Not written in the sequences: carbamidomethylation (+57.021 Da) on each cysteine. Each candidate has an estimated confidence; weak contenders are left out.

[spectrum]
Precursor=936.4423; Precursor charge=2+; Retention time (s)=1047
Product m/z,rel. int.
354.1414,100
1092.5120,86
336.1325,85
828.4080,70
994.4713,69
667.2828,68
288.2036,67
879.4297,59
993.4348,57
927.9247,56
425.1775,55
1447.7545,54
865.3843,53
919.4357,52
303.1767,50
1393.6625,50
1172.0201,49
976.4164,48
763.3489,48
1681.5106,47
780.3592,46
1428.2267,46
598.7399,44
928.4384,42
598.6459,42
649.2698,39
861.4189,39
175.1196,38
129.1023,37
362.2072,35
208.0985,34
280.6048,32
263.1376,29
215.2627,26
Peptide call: ESHANQLVQSSAEETNK (99%)
Modifications: none
Precursor mass error: +2.3 ppm
Share of listed intensity explained: 56%
Cleavages seen: 8 of 16
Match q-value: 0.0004
Measured neutral mass: 1870.870 Da
Order not fixed by the main ion series: E1-S2, N5-Q6, S10-E14, T15-K17
Marked peaks: y1-H2O = 129.1023 | b3-H2O = 336.1325 | b3 = 354.1414 | y3 = 362.2072 | b4 = 425.1775 | b6-H2O = 649.2698 | b6 = 667.2828 | b7-NH3 = 763.3489 | b7 = 780.3592 | y15^2+ = 828.4080 | b8-H2O = 861.4189 | y8 = 865.3843 | b8 = 879.4297 | precursor-NH3^2+ = 927.9247 | y9-NH3 = 976.4164 | y9 = 993.4348 | y10 = 1092.5120

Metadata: The digestion used trypsin. Fragmentation by HCD.